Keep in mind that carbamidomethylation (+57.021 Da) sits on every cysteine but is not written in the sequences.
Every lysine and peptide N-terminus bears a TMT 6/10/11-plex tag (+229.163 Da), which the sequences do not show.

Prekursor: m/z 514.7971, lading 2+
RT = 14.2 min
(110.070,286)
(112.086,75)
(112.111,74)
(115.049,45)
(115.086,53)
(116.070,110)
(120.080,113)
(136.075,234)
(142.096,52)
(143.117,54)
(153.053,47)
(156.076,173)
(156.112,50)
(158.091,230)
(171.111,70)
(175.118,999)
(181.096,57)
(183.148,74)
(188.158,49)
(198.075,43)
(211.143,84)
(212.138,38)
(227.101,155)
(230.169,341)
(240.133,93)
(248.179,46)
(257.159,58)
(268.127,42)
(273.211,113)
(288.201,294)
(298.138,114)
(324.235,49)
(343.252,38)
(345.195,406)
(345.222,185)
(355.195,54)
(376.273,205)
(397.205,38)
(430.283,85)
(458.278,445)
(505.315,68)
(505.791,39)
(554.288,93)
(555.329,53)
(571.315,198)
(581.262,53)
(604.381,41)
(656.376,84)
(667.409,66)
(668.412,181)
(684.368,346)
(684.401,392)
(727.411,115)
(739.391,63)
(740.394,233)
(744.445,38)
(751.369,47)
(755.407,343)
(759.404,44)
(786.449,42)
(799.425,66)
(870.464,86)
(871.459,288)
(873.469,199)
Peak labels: 112.086 (immonium R-NH3), 143.117 (internal AV-CO), 158.091 (y(1)-NH3+), 171.111 (internal AV), 175.118 (y(1)+), 183.148 (internal LP-CO), 211.143 (internal LP), 227.101 (internal PE), 230.169 (tag ion), 257.159 (y(2)-NH3+), 298.138 (internal PEA), 345.195 (b(1)+), 345.222 (y(3)+), 397.205 (internal PEAV), 430.283 (a(2)+), 458.278 (b(2)+), 505.791 (precursor-H2O++), 554.288 (y(5)-NH3+), 555.329 (b(3)+), 571.315 (y(5)+), 656.376 (a(4)+), 684.368 (b(4)+), 684.401 (y(6)+), 727.411 (a(5)+), 755.407 (b(5)+)
Likeliest peptide: DLPEAVR, 99%
Formula: C42[13C]4H78N11[15N]O14; Explained intensity: 57%; Cleavages seen: 6 of 6; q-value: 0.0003; Order not fixed by the main ion series: none

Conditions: Proteins were subjected to digestion with trypsin. Which fragmentation method? HCD.